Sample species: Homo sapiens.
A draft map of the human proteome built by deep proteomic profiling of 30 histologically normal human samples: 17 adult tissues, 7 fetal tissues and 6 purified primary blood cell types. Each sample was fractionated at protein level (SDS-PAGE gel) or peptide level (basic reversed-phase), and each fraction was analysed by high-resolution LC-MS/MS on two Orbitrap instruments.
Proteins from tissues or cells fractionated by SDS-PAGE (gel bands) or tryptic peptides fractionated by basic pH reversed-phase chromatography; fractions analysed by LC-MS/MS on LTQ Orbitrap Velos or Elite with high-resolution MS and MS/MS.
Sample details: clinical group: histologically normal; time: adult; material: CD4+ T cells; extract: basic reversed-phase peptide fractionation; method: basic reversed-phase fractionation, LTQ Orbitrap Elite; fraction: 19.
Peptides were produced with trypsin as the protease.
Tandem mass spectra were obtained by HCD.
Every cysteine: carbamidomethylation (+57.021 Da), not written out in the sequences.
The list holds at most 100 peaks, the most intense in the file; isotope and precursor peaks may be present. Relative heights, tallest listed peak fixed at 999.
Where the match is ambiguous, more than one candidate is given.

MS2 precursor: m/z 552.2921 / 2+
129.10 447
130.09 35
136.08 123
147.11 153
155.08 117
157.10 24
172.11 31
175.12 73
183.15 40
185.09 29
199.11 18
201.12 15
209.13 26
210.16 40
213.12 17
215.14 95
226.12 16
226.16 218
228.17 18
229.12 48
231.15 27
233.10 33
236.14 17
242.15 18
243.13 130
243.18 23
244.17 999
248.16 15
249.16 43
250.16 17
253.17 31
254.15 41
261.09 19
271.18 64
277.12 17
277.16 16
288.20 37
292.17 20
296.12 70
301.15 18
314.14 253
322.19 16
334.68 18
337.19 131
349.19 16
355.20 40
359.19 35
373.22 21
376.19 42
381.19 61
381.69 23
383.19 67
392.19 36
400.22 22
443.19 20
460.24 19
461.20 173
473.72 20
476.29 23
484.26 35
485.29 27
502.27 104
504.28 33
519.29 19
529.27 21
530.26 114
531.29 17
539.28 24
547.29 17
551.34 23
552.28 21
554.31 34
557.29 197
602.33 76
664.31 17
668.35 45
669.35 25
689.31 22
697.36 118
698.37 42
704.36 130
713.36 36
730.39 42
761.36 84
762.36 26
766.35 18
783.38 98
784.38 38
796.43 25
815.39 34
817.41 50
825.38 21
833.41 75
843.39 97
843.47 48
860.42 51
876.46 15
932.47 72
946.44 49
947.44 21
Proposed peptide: (carb)-KVEFPTDPK [99%]
Chemical formula: C50H78N12O16; Calculated mass: 1102.5659 Da; Mass error: +3.4 ppm; Protein: Beta/gamma crystallin domain-containing protein 1 (CRYBG1, Q9Y4K1); Position in protein: 1619-1627; Precursor neutral mass: 1102.570 Da
Peaks accounted for:
ion	m/z
y1	147.11
y2	244.17
y3	359.19
y4	460.24
y5	557.29
y6	704.36
y7	833.41
y8	932.47
b1	172.11
b2	271.18
b3	400.22
b4	547.29
b7	860.42
y1-H2O	129.10
y1-NH3	130.09
y2-H2O	226.16
y5-H2O	539.28
y7-H2O	815.39
b2-H2O	253.17
b2-NH3	254.15
b3-NH3	383.19
b4-H2O	529.27
b4-NH3	530.26
b7-NH3	843.39
a2	243.18
a4	519.29
internal-PTD-H2O	296.12
internal-PTD	314.14
internal-VEF	376.19
internal-FPTD	461.20